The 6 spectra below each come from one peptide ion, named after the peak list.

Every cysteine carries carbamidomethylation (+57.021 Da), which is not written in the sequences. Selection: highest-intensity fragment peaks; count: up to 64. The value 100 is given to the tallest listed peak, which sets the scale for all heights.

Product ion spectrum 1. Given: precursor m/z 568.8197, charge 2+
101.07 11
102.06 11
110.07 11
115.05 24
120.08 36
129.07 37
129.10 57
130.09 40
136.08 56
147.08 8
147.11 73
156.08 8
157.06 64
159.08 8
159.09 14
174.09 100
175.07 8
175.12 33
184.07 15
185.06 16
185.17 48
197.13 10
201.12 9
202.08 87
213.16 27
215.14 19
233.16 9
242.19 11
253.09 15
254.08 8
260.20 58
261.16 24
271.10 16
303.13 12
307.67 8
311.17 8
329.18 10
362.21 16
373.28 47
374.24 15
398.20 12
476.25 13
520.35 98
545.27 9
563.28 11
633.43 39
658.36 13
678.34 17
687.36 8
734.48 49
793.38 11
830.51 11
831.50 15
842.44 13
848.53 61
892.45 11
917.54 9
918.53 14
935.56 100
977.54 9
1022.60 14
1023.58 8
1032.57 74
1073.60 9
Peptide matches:
- NSSNTIFLLK (high)
Precursor mass error: +1.0 ppm | From protein: Heat shock protein, putative (Tb10.389.0880, Q388X2) | Taxon: Trypanosoma brucei | Stretches of unproven order: none
Assigned peaks:
174.09 a_2
935.56 y_8
520.35 y_4
202.08 b_2
147.11 y_1
157.06 internal-SS-H2O
848.53 y_7
260.20 y_2
129.10 y_1-H2O
734.48 y_6
373.28 y_3
130.09 y_1-NH3
633.43 y_5
120.08 F immonium
261.16 internal-IF
215.14 internal-TI
185.06 b_2-NH3
271.10 b_3-H2O
362.21 internal-TIF
374.24 internal-IFL
184.07 b_2-H2O
831.50 y_7-NH3
918.53 y_8-NH3
1022.60 y_9
476.25 internal-NTIF
303.13 internal-SNT
830.51 y_7-H2O
242.19 y_2-H2O
329.18 internal-NTI
197.13 internal-TI-H2O
917.54 y_8-H2O
233.16 internal-IF-CO
175.07 internal-SS
311.17 internal-NTI-H2O
147.08 internal-SS-CO

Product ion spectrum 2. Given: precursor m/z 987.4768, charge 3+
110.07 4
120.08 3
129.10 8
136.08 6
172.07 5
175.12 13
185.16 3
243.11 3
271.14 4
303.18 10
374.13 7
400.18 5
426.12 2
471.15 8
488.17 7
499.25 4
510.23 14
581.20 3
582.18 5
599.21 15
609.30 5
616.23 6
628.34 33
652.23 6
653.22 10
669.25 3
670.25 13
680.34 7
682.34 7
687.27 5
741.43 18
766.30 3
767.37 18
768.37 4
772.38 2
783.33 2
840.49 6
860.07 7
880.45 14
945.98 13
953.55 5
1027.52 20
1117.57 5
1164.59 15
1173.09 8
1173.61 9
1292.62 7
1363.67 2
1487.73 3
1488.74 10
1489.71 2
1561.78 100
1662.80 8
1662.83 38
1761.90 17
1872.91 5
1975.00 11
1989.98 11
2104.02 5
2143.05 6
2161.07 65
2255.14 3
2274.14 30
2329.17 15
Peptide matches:
- SGNDNQALGNVEVTPTAQHFISAVGYDR (high)
Precursor mass error: +0.9 ppm | From protein: Glycosylphosphatidylinositol (GPI) anchor, putative (Tb04.29M18.520, Q583K1) | Taxon: Trypanosoma brucei | Stretches of unproven order: S1-D4, P15-T16, G25-D27
Assigned peaks:
1561.78 y_14
2161.07 y_20
1662.83 y_15
2274.14 y_21
1027.52 y_9
767.37 y_7
1761.90 y_16
1164.59 y_10
599.21 b_6-NH3
510.23 y_4
880.45 y_8
175.12 y_1
670.25 b_7-NH3
945.98 y_17++
1989.98 y_18
1173.09 y_22++
471.15 b_5-NH3
680.34 y_6
374.13 b_4
1292.62 y_11
682.34 y_12++
488.17 b_5
2143.05 y_20-H2O
616.23 b_6
136.08 Y immonium
2104.02 y_19
1872.91 y_17-H2O
400.18 internal-GNVE
172.07 internal-GN
609.30 y_5
687.27 b_7
271.14 internal-GNV
110.07 H immonium
243.11 internal-NQ
120.08 F immonium
669.25 b_7-H2O
783.33 b_8-NH3
772.38 y_14-H2O++
1363.67 y_12

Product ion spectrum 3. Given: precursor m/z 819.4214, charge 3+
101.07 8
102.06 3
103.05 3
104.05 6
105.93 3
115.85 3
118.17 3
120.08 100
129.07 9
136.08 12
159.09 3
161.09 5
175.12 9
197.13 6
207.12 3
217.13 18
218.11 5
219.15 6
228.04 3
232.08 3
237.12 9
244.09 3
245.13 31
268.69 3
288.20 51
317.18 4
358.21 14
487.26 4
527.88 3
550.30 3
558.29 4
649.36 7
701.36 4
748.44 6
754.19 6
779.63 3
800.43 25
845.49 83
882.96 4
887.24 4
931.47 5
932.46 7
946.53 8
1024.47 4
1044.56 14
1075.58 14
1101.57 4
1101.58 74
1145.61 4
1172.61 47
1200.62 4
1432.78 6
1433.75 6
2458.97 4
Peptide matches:
- TYGEGANFAIPFLETPVVFDIR (fairly high)
Precursor mass error: +0.0 ppm | From protein: Prohibitin (Tb10.70.2920, Q4FKP3) | Taxon: Trypanosoma brucei | Stretches of unproven order: T1-I10, P11-L13, F19-D20
Assigned peaks:
120.08 F immonium
845.49 y_7
288.20 y_2
245.13 internal-PF
217.13 internal-PF-CO
1075.58 y_9
358.21 internal-IPF
136.08 Y immonium
237.12 a_2
129.07 internal-GA
175.12 y_1
101.07 internal-GA-CO
946.53 y_8
649.36 y_5
1432.78 y_12
197.13 internal-PV
748.44 y_6
487.26 internal-PFLE
1024.47 b_10
558.29 internal-PVVFD
550.30 y_4
244.09 internal-GEG
102.06 E immonium

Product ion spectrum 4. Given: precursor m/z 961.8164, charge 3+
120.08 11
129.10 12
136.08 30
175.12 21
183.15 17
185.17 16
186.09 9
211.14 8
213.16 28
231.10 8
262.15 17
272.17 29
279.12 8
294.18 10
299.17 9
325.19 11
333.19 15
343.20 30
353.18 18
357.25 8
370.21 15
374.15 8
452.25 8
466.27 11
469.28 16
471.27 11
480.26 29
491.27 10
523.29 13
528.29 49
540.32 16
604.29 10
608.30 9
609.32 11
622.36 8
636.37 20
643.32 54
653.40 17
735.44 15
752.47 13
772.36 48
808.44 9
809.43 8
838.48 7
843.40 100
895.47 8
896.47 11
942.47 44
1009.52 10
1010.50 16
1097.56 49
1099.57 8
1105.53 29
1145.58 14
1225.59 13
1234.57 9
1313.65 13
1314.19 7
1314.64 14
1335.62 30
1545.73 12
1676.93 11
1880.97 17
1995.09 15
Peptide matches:
- LANAVALVADASDQPITEYVAENGGAAPR (fairly high)
Precursor mass error: -4.7 ppm | From protein: Leucine-rich repeat protein (LRRP), putative (Tb07.43M14.360, Q57V18) | Taxon: Trypanosoma brucei | Stretches of unproven order: L1-N3, A9-N23, G25-A27
Assigned peaks:
528.29 y_6
136.08 Y immonium
272.17 y_2
175.12 y_1
636.37 b_7-NH3
353.18 b_4-NH3
653.40 b_7
540.32 b_6
469.28 b_5
370.21 b_4
735.44 b_8-NH3
523.29 b_6-NH3
752.47 b_8
471.27 y_5
299.17 b_3
186.09 internal-GGA
452.25 b_5-NH3

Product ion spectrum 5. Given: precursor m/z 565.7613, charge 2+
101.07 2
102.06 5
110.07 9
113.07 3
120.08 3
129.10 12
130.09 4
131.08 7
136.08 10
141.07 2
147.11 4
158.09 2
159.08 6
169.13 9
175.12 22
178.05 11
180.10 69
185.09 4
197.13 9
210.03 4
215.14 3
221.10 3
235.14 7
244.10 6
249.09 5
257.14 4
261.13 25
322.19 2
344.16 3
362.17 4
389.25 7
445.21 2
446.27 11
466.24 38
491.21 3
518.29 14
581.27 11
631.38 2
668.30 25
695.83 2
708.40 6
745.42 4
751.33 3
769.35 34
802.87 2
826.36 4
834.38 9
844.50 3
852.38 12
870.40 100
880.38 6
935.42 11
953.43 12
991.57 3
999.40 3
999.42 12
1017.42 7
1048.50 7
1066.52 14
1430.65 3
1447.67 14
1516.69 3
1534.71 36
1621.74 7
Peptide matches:
- IM(ox)TTSDGSFR (high)
Precursor mass error: +0.6 ppm | From protein: Glycerol-3-phosphate dehydrogenase [NAD(+)], glycosomal (GPD, P90593) | Taxon: Trypanosoma brucei | Stretches of unproven order: G7-S8
Assigned peaks:
870.40 y_8
466.24 y_4
769.35 y_7
261.13 b_2
668.30 y_6
175.12 y_1
953.43 y_9-CH4SO
999.42 y_9-H2O
852.38 y_8-H2O
581.27 y_5
197.13 b_2-CH4SO
1017.42 y_9
249.09 internal-M(ox)T
362.17 b_3
344.16 b_3-H2O
120.08 F immonium
751.33 y_7-H2O
221.10 internal-M(ox)T-CO
158.09 y_1-NH3
322.19 y_2
445.21 b_4-H2O

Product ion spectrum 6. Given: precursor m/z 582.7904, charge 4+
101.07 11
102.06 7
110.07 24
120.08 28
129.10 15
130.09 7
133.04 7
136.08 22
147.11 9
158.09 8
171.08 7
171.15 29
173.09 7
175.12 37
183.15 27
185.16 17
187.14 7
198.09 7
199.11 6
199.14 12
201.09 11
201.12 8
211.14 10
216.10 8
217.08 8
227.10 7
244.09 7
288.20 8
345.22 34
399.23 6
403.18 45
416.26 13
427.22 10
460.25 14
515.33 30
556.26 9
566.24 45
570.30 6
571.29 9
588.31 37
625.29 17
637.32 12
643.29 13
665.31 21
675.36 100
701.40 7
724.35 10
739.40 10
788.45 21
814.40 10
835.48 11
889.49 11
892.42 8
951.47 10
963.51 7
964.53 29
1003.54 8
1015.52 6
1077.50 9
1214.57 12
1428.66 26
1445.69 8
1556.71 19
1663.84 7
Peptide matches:
- RMDYVPEVSHVDQAIQDGIR (high)
Precursor mass error: -0.1 ppm | From protein: 40S ribosomal protein S17, putative (Tb11.01.3675, Q382Z8) | Taxon: Trypanosoma brucei | Stretches of unproven order: R1-D3, P6-S9
Assigned peaks:
403.18 b_3
566.24 b_4
588.31 y_5
175.12 y_1
345.22 y_3
1428.66 b_12
110.07 H immonium
136.08 Y immonium
665.31 b_5
1556.71 b_13
460.25 y_4
637.32 a_5
1214.57 b_10
101.07 Q immonium
571.29 y_5-NH3
1077.50 b_9
288.20 y_2
158.09 y_1-NH3
701.40 y_6
102.06 E immonium
1663.84 y_15
1015.52 y_9
570.30 y_5-H2O

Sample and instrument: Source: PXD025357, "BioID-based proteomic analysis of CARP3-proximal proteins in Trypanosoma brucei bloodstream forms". The analysed material came from Trypanosoma brucei. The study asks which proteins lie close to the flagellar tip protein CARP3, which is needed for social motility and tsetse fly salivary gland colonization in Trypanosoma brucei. The digesting enzyme was trypsin. For these measurements the instrument was Q Exactive. Fragment m/z values are singly charged equivalents where a charge could be assigned, and as recorded otherwise.